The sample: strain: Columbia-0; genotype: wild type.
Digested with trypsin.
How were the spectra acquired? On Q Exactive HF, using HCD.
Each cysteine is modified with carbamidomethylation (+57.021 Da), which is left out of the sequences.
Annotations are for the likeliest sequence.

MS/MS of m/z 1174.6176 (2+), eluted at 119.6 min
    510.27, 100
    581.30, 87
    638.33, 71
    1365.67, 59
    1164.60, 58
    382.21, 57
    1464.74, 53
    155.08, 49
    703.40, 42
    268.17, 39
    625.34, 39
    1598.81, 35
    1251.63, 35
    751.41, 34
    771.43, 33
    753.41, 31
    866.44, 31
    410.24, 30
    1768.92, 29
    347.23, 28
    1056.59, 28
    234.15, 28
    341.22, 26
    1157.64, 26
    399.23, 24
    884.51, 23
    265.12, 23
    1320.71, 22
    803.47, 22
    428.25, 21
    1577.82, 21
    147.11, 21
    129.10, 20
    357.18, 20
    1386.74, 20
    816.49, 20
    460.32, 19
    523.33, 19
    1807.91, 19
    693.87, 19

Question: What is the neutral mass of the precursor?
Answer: Neutral mass: 2347.221 Da; formula: (m/z − 1.00728) × 2.

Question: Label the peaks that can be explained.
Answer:
129.10,y1-H2O
147.11,y1
341.22,b3
410.24,b4-H2O
428.25,b4
523.33,b5-H2O
625.34,y5
753.41,b7-H2O
771.43,b7
884.51,b8
1164.60,y10
1251.63,y11
1365.67,y12
1464.74,y13
1577.82,y14
1807.91,y16

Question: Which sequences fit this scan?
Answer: IVQSLTEIVNSPEAEIYAMLK (0.90)

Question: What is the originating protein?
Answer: Uncharacterized protein F15D2.27 (F15D2.27, Q9C7R5), residues 24 to 44 (not unique: other genes encoding it, 8).

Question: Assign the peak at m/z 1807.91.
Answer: Ion y16 is the peak at m/z 1807.91: the last 16 residues (TEIVNSPEAEIYAMLK), charge 1+.